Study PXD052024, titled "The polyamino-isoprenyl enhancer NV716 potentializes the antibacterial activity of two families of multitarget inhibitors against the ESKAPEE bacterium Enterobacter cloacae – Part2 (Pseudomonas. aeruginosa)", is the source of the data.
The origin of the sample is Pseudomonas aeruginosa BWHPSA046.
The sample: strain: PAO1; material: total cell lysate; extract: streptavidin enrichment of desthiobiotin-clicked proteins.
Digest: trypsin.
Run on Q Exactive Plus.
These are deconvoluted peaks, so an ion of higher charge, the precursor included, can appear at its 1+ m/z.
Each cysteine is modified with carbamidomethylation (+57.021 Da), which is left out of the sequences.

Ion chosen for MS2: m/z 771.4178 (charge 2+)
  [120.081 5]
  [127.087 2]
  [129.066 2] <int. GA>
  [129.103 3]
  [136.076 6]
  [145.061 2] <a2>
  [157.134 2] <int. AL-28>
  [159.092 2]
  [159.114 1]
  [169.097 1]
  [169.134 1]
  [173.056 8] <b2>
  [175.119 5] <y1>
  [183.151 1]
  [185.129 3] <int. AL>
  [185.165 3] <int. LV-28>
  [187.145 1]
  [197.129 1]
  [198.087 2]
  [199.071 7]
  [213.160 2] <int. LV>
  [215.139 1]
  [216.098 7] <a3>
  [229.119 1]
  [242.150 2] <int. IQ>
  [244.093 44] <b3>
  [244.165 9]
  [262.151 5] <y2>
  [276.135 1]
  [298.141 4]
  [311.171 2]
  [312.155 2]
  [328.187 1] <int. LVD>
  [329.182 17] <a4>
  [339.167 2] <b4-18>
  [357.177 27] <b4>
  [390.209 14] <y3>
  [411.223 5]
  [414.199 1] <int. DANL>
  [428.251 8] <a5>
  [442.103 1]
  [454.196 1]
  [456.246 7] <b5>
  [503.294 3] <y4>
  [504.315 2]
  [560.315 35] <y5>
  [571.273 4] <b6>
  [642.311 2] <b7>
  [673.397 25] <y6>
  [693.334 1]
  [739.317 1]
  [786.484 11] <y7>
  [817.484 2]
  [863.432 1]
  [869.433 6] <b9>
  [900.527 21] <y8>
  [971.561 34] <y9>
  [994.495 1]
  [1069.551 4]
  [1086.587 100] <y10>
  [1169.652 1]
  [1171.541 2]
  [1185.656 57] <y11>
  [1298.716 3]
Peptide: N(+0.98)GALVDANLLGIQSR 0.99
Modifications: deamidation on N1 | Calculated monoisotopic mass: 1540.8209 Da | Precursor mass error: +0.1 ppm | Bond coverage: 13 of 14 | Protein's organism: Pseudomonas aeruginosa | Observed mass: 1540.821 Da | Order not shown by the fragments: N1-G2